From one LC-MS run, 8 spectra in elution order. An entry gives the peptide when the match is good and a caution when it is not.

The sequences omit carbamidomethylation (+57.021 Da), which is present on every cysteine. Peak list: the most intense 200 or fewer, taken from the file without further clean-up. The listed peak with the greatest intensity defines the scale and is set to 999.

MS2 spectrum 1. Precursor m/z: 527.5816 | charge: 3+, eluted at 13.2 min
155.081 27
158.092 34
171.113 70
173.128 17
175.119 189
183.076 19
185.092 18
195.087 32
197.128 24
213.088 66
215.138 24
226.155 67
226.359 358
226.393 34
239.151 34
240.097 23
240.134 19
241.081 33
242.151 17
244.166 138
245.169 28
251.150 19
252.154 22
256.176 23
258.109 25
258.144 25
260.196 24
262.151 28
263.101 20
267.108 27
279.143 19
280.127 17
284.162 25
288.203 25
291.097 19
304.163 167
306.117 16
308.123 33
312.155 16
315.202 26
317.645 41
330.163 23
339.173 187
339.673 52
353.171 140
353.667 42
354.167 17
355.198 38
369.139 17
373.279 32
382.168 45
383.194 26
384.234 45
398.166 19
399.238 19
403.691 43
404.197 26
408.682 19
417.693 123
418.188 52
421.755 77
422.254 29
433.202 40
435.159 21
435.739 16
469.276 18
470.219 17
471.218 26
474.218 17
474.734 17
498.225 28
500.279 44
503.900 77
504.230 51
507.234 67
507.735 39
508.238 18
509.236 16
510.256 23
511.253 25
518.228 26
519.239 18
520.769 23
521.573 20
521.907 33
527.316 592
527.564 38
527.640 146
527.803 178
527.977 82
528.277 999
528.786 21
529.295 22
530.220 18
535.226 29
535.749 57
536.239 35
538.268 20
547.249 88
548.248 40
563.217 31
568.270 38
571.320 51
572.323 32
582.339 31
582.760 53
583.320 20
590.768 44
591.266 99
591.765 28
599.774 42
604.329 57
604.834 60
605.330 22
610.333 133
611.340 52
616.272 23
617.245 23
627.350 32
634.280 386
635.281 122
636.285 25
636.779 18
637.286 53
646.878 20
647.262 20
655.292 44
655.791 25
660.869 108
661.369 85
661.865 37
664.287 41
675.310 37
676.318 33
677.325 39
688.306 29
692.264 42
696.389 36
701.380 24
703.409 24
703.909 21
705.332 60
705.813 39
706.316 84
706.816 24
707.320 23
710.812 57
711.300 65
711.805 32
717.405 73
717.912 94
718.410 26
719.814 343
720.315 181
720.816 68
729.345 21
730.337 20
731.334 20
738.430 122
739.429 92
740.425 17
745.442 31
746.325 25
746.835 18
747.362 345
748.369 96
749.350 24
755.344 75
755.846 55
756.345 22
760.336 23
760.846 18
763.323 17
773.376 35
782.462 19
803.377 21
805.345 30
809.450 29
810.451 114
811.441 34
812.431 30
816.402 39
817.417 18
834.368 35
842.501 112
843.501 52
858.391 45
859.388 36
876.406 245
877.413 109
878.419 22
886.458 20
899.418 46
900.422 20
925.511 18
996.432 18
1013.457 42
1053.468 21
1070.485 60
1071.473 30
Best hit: AVTE(-h2o)QGHELSNEER, 65%; else AVT(-h2o)EQGHELSNEER, 20%
Localization is not certain.
Neutral mass: 1579.723 Da
Explained peaks for the first candidate:
y1-NH3 158.09
b2 171.11
y1 175.12
int. TE(-h2o)-CO 185.09
int. GH 195.09
int. TE(-h2o) 213.09
int. E(-h2o)Q 240.10
a3 244.17
a3 M+1 245.17
int. HE 267.11
y2 304.16
int. VTE(-h2o) 312.16
y5²⁺ 317.65
b7²⁺ 353.17
a4 355.20
b4 383.19
int. TE(-h2o)QG 398.17
b8-H2O²⁺ 408.68
b8²⁺ 417.69
y3 433.20
y8-H2O²⁺ 498.23
y13³⁺ 503.90
y13³⁺ M+1 504.23
y8²⁺ 507.23
y8²⁺ M+1 507.74
y8²⁺ M+2 508.24
b5 511.25
p-H2O³⁺ 521.57
p-NH3³⁺ 521.91
y4-NH3 530.22
y9²⁺ 535.75
y4 547.25
y4 M+1 548.25
b6 568.27
y10-H2O²⁺ 590.77
y10-NH3²⁺ 591.27
y10-NH3²⁺ M+1 591.77
y10²⁺ 599.77
y5-H2O 616.27
y5-NH3 617.25
y5 634.28
y5 M+1 635.28
y5 M+2 636.29
y11²⁺ 655.29
y11²⁺ M+1 655.79
b7-NH3 688.31
b7 705.33
y12²⁺ 705.81
y6-H2O 729.35
y6-NH3 730.34
y6 747.36
y6 M+1 748.37
y13²⁺ 755.34
y13²⁺ M+1 755.85
y13²⁺ M+2 756.35
b8 834.37
y7-H2O 858.39
y7-H2O M+1 859.39
y7 876.41
y7 M+1 877.41
y7 M+2 878.42
y8-NH3 996.43
y8 1013.46
y9-NH3 1053.47
y9 1070.49

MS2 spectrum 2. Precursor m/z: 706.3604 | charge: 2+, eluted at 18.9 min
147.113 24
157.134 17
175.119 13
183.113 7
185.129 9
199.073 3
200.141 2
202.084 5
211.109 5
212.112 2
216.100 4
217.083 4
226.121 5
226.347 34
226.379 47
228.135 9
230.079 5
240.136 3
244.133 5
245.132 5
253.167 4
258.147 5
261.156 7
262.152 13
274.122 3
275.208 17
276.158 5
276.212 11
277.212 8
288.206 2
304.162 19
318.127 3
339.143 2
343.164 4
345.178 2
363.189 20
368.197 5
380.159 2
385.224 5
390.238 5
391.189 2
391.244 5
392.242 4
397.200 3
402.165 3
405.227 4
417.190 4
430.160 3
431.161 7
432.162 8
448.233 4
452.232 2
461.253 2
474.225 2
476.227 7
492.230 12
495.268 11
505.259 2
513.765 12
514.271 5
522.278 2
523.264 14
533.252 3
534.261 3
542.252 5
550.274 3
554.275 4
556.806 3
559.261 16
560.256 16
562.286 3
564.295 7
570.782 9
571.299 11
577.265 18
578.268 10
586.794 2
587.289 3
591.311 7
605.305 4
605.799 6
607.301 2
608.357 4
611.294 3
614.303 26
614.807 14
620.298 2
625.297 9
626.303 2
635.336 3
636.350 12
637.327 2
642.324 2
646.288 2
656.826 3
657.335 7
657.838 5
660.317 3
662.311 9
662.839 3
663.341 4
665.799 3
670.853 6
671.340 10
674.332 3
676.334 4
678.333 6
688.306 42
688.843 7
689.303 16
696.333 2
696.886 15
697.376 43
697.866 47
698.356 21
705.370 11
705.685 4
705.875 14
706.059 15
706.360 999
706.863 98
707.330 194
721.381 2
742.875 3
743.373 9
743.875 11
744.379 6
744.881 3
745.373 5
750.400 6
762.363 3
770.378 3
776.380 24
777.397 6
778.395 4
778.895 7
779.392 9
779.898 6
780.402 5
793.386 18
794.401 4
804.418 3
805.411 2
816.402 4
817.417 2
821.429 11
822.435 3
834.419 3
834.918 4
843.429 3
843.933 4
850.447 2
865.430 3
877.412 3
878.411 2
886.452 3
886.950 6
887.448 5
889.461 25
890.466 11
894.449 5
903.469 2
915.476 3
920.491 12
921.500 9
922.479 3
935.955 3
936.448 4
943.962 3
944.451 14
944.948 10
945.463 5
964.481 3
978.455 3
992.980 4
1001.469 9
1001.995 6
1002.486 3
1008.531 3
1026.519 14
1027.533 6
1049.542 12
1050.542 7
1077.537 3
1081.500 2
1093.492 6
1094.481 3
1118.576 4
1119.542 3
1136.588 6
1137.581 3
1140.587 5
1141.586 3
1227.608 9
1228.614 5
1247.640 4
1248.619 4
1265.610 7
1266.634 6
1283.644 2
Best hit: ALSNHLNAVESEK, 99%
Modified residues: none | Theoretical neutral mass: 1410.7103 Da | Neutral mass: 1410.706 Da | Residues the ladder does not order: none
Explained peaks:
y1 147.11
a2 157.13
b2 185.13
y2-H2O 258.15
y2 276.16
int. SNH 339.14
y3-H2O 345.18
y3 363.19
b4-H2O 368.20
b9-NH3²⁺ 452.23
y4-H2O 474.23
y4 492.23
a5 495.27
b5-H2O 505.26
y9²⁺ 513.77
y9²⁺ M+1 514.27
b5 523.26
y10²⁺ 570.78
y5 591.31
y11-H2O²⁺ 605.31
y11-NH3²⁺ 605.80
a6 608.36
y11²⁺ 614.30
y11²⁺ M+1 614.81
b6 636.35
y12²⁺ 670.85
p²⁺ 706.36
p²⁺ M+1 706.86
b7 750.40
y7 776.38
b8 821.43
b8 M+1 822.44
y8 889.46
y8 M+1 890.47
b9-NH3 903.47
b9 920.49
b9 M+1 921.50
y9-H2O 1008.53
y9 1026.52
b10 1049.54
b10 M+1 1050.54
b11-H2O 1118.58
b11-NH3 1119.54
b11 1136.59
b11 M+1 1137.58
y10 1140.59
y10 M+1 1141.59
y11 1227.61
y11 M+1 1228.61
b12 1265.61

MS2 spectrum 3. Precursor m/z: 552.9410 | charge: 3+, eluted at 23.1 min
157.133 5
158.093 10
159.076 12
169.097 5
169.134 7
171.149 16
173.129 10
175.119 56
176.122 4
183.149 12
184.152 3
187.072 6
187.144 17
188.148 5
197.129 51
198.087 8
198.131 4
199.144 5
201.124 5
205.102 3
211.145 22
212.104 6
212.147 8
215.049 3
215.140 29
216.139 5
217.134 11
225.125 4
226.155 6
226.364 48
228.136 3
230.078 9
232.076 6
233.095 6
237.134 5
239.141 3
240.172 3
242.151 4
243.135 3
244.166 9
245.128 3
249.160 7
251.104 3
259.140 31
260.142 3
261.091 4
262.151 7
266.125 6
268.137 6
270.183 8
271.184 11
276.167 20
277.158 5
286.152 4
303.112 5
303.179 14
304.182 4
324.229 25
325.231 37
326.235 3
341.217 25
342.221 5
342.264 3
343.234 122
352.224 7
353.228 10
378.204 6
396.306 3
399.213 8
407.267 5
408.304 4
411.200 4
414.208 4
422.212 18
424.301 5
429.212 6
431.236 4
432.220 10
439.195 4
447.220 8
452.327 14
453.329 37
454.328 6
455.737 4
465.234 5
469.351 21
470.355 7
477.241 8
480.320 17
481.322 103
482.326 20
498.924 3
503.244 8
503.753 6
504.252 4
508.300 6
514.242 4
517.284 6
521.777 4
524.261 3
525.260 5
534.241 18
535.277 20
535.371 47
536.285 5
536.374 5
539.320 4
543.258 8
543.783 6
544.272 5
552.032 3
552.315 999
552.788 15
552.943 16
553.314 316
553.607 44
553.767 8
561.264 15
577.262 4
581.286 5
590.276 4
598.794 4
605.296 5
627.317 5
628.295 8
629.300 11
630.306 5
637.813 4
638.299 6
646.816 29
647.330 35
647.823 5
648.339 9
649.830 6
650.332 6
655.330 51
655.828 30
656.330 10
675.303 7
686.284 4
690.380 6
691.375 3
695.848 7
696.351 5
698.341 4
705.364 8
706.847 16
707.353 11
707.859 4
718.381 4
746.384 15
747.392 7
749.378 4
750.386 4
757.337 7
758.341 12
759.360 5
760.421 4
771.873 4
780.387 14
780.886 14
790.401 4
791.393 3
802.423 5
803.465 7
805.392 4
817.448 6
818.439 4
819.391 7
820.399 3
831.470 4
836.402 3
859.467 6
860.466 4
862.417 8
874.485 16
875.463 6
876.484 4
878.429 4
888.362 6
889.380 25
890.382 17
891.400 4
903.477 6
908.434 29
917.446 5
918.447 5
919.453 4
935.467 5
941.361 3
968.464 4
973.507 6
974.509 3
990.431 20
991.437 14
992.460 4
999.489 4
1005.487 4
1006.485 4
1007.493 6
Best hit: PFNHRPGSHLDSHR, 90%
Modified residues: none | Theoretical neutral mass: 1655.8029 Da | Neutral mass: 1655.801 Da | Residues the ladder does not order: G7-S8, S12-H13
Explained peaks:
y1-NH3 158.09
y1 175.12
y1 M+1 176.12
a2 217.13
b2 245.13
y3 399.21
b8²⁺ 447.22
y9²⁺ 503.24
y4 514.24
p³⁺ 552.94
y10²⁺ 581.29
y5 627.32
y11²⁺ 649.83
y11²⁺ M+1 650.33
y12-NH3²⁺ 698.34
y12²⁺ 706.85
y12²⁺ M+1 707.35
y12²⁺ M+2 707.86
b6 749.38
y13-NH3²⁺ 771.87
y13²⁺ 780.39
y13²⁺ M+1 780.89
y8-NH3 891.40
y8 908.43
y9 1005.49
y9 M+1 1006.49

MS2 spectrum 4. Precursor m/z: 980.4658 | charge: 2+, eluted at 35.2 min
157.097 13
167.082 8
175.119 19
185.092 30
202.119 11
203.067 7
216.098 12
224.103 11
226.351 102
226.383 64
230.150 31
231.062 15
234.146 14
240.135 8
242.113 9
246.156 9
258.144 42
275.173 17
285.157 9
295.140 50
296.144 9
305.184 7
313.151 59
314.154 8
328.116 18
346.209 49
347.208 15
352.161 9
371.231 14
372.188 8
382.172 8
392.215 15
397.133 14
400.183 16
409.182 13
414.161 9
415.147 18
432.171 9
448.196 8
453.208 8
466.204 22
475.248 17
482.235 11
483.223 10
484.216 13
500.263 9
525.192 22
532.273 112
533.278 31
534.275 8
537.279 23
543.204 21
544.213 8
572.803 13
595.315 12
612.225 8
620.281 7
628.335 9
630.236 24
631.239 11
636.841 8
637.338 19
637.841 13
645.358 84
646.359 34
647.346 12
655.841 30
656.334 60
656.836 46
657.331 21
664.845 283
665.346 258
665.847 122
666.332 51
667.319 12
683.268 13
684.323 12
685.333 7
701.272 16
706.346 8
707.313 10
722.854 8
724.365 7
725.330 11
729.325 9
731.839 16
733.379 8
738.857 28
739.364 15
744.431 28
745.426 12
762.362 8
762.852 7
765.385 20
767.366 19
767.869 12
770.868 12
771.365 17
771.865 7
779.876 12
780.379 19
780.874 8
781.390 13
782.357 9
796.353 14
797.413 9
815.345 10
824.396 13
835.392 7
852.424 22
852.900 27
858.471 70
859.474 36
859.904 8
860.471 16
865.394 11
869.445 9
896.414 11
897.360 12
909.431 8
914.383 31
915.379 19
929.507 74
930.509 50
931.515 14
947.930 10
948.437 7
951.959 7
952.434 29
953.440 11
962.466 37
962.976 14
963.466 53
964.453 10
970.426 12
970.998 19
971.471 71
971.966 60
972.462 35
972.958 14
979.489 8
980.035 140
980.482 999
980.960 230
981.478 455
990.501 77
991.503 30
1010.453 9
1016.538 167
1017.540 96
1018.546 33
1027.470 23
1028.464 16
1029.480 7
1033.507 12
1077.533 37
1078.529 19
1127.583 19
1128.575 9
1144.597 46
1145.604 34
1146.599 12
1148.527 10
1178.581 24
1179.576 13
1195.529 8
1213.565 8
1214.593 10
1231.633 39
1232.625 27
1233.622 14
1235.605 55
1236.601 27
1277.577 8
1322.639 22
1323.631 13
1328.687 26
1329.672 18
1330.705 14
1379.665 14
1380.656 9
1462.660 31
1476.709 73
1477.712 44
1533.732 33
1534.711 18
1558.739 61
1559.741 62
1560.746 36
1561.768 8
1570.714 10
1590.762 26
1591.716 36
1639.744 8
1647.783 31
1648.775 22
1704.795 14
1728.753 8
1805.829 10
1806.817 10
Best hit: GPSAGGGPGSGTSPQVEW(kyn)TAR, 90%
Modified residues: oxidation to kynurenine on W18 | Theoretical neutral mass: 1958.9082 Da | Neutral mass: 1958.917 Da | Residues the ladder does not order: P14-Q15
Explained peaks:
y1 175.12
int. SAG 216.10
b3-H2O 224.10
b3 242.11
y2 246.16
a4 285.16
b4-H2O 295.14
b4-H2O M+1 296.14
b4 313.15
b4 M+1 314.15
y3 347.21
b5-H2O 352.16
int. PGSGT 400.18
b6-H2O 409.18
b7-H2O 466.20
b7 484.22
y4 537.28
b9-H2O 620.28
y5 666.33
b10-H2O 707.31
b10 725.33
y14²⁺ 738.86
y14²⁺ M+1 739.36
y6 765.39
y15²⁺ 767.37
y15²⁺ M+1 767.87
y17²⁺ 824.40
y18²⁺ 859.90
b12-H2O 865.39
y20²⁺ 951.96
b13 970.43
p-H2O²⁺ 971.47
p-H2O²⁺ M+1 971.97
p-H2O²⁺ M+2 972.46
p-H2O²⁺ M+3 972.96
y8 990.50
y8 M+1 991.50
y9 1077.53
y9 M+1 1078.53
y10 1178.58
y10 M+1 1179.58
b15 1195.53
y11 1235.61
y11 M+1 1236.60
b16-NH3 1277.58
y12 1322.64
y12 M+1 1323.63
y13 1379.67
y14 1476.71
y14 M+1 1477.71
y15 1533.73
y16 1590.76
y17 1647.78
y17 M+1 1648.78
y19 1805.83

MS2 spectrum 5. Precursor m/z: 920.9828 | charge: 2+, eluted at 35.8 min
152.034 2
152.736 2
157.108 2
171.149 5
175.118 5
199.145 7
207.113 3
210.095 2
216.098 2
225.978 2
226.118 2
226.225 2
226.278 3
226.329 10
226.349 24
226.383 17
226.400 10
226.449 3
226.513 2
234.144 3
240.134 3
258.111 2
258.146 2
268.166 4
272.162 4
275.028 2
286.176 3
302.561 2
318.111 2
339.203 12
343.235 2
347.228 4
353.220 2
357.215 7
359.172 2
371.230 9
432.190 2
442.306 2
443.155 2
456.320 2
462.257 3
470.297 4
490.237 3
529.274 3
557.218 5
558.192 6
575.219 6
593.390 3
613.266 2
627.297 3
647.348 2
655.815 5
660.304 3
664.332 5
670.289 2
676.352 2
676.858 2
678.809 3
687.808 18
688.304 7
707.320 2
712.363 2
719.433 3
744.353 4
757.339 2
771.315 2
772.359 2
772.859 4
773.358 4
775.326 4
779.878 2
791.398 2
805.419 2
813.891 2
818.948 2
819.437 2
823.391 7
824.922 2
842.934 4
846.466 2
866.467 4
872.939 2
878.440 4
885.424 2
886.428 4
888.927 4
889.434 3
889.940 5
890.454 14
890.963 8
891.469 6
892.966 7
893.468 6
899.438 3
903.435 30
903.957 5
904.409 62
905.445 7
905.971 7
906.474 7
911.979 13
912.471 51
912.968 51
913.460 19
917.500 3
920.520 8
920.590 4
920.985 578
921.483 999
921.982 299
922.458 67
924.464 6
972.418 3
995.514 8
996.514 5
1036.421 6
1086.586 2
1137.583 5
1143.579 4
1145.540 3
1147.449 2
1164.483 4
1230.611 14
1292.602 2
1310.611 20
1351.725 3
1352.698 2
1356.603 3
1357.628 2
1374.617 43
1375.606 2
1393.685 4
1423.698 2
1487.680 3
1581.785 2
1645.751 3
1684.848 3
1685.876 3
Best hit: FGPGVAFR(me)APSIHGGSGGR, 70%
Neutral mass: 1839.951 Da
Explained peaks:
y1-H2O 157.11
y1 175.12
b4 359.17
y6 490.24
b6 529.27
y7 627.30
b7 676.35
b17²⁺ 805.42
y17²⁺ 818.95
b18-H2O²⁺ 824.92
b8 846.47
p-H2O²⁺ 911.98
p-NH3²⁺ 912.47
p-NH3²⁺ M+1 912.97
b9 917.50
p²⁺ 920.99
p²⁺ M+1 921.48
p²⁺ M+2 921.98
y10 924.46
y11 995.51
y11 M+1 996.51
b13 1351.73

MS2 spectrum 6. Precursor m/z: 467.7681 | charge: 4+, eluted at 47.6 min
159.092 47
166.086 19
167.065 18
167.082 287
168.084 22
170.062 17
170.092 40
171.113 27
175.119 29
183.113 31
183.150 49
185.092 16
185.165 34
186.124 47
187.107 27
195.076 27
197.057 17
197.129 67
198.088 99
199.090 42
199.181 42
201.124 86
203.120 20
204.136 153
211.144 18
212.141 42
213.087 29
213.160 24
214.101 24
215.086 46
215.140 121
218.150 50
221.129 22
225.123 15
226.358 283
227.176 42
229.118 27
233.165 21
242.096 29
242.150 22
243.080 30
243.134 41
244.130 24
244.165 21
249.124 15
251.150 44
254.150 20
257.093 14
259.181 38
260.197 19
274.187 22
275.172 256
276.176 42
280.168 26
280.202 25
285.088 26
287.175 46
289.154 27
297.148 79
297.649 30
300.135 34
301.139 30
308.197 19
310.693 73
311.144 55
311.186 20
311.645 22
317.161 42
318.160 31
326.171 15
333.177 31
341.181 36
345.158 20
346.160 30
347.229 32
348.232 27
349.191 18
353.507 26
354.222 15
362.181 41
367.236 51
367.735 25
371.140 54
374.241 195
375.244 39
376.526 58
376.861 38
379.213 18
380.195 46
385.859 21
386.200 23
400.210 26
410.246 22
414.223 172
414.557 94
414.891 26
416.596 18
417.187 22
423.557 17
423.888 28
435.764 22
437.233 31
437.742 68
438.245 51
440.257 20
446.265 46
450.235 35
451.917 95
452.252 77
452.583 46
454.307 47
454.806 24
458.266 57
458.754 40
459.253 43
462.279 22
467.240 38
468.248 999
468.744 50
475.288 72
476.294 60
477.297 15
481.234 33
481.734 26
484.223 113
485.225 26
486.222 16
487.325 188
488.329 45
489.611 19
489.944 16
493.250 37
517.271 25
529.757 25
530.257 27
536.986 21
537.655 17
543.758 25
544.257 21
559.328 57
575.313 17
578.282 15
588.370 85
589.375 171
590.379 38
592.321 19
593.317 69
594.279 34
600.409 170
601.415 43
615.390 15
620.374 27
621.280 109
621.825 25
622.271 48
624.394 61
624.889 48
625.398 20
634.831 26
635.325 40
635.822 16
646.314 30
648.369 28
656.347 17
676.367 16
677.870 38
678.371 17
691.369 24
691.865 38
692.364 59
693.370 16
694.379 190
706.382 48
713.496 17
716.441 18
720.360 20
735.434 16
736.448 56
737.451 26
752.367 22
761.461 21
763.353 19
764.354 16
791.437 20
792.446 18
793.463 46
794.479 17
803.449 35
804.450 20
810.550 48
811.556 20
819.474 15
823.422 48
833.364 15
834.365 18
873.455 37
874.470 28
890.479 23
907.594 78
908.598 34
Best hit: QME(-h2o)LHPDKPPILLVAGK, 75%; else QMELHPD(-h2o)KPPILLVAGK, 10%
Localization is not certain.
Neutral mass: 1867.043 Da
Explained peaks for the first candidate:
y2-H2O 186.12
y2-NH3 187.11
y2 204.14
b2-H2O 242.10
b2-NH3 243.08
y5²⁺ 244.17
y3 275.17
y3 M+1 276.18
int. PPI 308.20
b5²⁺ 311.14
b5²⁺ M+1 311.65
int. PDK 341.18
b9³⁺ 353.51
int. E(-h2o)LH 362.18
b3 371.14
y4 374.24
y4 M+1 375.24
b10³⁺ 385.86
y12³⁺ 416.60
b7²⁺ 417.19
b11³⁺ 423.56
y9²⁺ 454.31
y9²⁺ M+1 454.81
y13³⁺ 462.28
b8²⁺ 481.23
b8²⁺ M+1 481.73
b4 484.22
b4 M+1 485.23
y5 487.33
y5 M+1 488.33
b9²⁺ 529.76
b9²⁺ M+1 530.26
y15³⁺ 536.99
b10²⁺ 578.28
y6 600.41
y6 M+1 601.42
y12-H2O²⁺ 615.39
b5 621.28
y12²⁺ 624.39
b11²⁺ 634.83
int. PDKPPI 648.37
b12²⁺ 691.37
b12²⁺ M+1 691.87
b12²⁺ M+2 692.36
y7 713.50
y8 810.55
y8 M+1 811.56
b7 833.36
y9 907.59
y9 M+1 908.60

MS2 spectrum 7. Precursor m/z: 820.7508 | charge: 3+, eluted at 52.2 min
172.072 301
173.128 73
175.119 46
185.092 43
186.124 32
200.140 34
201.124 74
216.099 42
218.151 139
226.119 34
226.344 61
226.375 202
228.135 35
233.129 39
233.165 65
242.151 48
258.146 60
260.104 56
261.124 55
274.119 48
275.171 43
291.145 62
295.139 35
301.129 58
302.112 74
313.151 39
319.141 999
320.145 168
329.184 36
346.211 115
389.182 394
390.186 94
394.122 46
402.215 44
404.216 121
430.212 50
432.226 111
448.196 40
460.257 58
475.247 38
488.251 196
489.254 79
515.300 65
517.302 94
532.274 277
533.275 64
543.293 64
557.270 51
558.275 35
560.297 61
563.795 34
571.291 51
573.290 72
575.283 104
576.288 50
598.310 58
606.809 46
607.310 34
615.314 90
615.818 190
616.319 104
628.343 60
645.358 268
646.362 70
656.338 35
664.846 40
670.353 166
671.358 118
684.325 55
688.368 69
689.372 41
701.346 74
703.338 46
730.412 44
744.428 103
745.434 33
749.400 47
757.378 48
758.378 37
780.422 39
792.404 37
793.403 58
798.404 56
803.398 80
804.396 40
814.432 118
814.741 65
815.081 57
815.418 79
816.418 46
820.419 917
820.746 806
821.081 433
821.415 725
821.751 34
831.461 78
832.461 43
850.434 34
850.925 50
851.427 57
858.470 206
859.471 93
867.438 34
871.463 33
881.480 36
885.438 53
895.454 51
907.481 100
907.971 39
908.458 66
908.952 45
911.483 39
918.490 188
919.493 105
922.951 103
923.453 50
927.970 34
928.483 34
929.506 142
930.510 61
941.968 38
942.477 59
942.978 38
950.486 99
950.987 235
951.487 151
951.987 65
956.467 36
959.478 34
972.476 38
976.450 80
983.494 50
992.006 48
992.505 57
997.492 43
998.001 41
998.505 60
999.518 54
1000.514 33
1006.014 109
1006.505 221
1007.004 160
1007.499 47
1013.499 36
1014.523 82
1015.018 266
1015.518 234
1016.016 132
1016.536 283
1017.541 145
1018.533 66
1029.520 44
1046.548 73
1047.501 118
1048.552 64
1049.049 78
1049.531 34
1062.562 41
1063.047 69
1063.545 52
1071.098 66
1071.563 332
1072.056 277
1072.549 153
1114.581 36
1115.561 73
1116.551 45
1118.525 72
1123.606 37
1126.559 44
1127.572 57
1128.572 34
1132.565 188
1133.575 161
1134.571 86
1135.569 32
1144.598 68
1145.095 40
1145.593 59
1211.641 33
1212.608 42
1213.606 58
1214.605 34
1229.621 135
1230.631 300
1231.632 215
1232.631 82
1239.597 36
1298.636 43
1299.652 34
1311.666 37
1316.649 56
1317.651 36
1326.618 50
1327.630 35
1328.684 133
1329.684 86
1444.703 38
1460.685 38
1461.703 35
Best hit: NGFIQSLK(me)DDPSQSANVLGEAQK, 30%; else NGFIQSLKD(me)DPSQSANVLGEAQK, 30%; else NGFIQSLKDD(me)PSQSANVLGEAQK, 30%
Localization is not certain.
Neutral mass: 2459.231 Da
Explained peaks for the first candidate:
b2 172.07
int. SL-CO 173.13
int. PS 185.09
int. SL 201.12
int. QS 216.10
int. IQ 242.15
y2-NH3 258.15
y2 275.17
a3 291.15
int. PSQ-H2O 295.14
b3-H2O 301.13
b3-NH3 302.11
int. PSQ 313.15
b3 319.14
b3 M+1 320.15
y3-NH3 329.18
y3 346.21
b4 432.23
y4 475.25
y5 532.27
y5 M+1 533.28
y11-H2O²⁺ 563.80
b11²⁺ 615.31
y6 645.36
y6 M+1 646.36
y13-NH3²⁺ 656.34
y13²⁺ 664.85
y7 744.43
y7 M+1 745.43
p-H2O³⁺ 814.74
p-H2O³⁺ M+1 815.08
p-H2O³⁺ M+2 815.42
y16²⁺ 850.93
y16²⁺ M+1 851.43
y8 858.47
y8 M+1 859.47
b17²⁺ 908.46
b17²⁺ M+1 908.95
y9 929.51
y9 M+1 930.51
y18-NH3²⁺ 942.48
y18-NH3²⁺ M+1 942.98
y18²⁺ 950.99
y18²⁺ M+1 951.49
y18²⁺ M+2 951.99
y19-H2O²⁺ 1006.01
y19-NH3²⁺ 1006.51
y19-NH3²⁺ M+1 1007.00
y19-NH3²⁺ M+2 1007.50
y19²⁺ 1015.02
y19²⁺ M+1 1015.52
y19²⁺ M+2 1016.02
y10 1016.54
y10 M+1 1017.54
y20-H2O²⁺ 1062.56
y20-NH3²⁺ 1063.05
y20-NH3²⁺ M+1 1063.55
y20²⁺ 1071.56
y20²⁺ M+1 1072.06
y20²⁺ M+2 1072.55
y11-NH3 1127.57
y11-NH3 M+1 1128.57
b10 1132.57
b10 M+1 1133.58
b10 M+2 1134.57
b10 M+3 1135.57
y11 1144.60
y11 M+1 1145.59
b11 1229.62
p²⁺ 1230.63
b12-H2O 1298.64
y13-NH3 1311.67
b12 1316.65
b12 M+1 1317.65
y13 1328.68
y13 M+1 1329.68
b13 1444.70

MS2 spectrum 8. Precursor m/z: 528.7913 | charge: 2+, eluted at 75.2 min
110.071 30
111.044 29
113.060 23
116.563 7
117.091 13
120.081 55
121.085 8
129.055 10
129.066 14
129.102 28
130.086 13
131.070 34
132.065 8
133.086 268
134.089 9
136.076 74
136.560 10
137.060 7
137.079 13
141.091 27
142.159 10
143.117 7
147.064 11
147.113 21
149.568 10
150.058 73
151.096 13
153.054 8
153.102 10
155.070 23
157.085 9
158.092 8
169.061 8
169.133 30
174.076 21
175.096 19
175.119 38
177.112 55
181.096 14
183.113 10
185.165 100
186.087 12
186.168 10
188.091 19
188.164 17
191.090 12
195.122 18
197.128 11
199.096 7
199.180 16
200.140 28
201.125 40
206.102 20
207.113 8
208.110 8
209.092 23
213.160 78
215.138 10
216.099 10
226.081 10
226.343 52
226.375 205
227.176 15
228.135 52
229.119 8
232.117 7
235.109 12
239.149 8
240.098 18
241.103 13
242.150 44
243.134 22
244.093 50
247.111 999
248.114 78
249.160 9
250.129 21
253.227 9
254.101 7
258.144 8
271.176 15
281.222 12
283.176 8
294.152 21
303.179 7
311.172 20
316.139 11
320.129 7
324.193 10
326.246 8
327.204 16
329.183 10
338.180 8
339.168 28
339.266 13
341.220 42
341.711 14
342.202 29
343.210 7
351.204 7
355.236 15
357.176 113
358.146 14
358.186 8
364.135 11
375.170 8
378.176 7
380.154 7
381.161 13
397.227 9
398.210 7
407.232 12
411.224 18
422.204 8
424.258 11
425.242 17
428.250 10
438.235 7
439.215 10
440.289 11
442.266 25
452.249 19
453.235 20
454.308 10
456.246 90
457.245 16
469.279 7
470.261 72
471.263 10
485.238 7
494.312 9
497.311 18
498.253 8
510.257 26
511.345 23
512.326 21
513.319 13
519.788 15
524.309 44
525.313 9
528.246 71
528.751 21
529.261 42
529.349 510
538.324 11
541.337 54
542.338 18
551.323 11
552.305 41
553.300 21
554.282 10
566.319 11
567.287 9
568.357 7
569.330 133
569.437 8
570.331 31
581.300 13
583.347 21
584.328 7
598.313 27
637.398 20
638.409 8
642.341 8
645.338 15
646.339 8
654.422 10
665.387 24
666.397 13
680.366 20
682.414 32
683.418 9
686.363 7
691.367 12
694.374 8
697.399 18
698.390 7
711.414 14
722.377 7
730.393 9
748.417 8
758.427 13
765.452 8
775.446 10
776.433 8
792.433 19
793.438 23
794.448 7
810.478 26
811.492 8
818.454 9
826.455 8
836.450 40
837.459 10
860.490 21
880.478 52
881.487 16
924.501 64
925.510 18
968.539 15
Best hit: VLENILQPM, 99%
Modified residues: none | Theoretical neutral mass: 1055.5685 Da | Neutral mass: 1055.568 Da | Residues the ladder does not order: V1-L2
Explained peaks:
y1 150.06
a2 185.17
a2 M+1 186.17
b2 213.16
y2 247.11
y2 M+1 248.11
b3-H2O 324.19
int. LEN-H2O 339.17
int. NIL 341.22
b3 342.20
int. ILQ 355.24
int. LEN 357.18
y3-NH3 358.15
y3 375.17
a4 428.25
b4-H2O 438.24
b4-NH3 439.22
b4 456.25
b4 M+1 457.25
int. NILQ 469.28
int. LENI 470.26
int. LENI M+1 471.26
p-H2O²⁺ 519.79
a5 541.34
a5 M+1 542.34
b5-H2O 551.32
b5-NH3 552.31
b5 569.33
b5 M+1 570.33
a6 654.42
b6-NH3 665.39
b6-NH3 M+1 666.40
b6 682.41
b6 M+1 683.42
b7 810.48

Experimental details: The sample derives from Homo sapiens. Conditions of this sample: strain: MCF7; material: cells; extract: pan-14-3-3 immunoprecipitation. Peptides were produced with trypsin as the protease. Instrument: Orbitrap Exploris 480; fragmentation: HCD.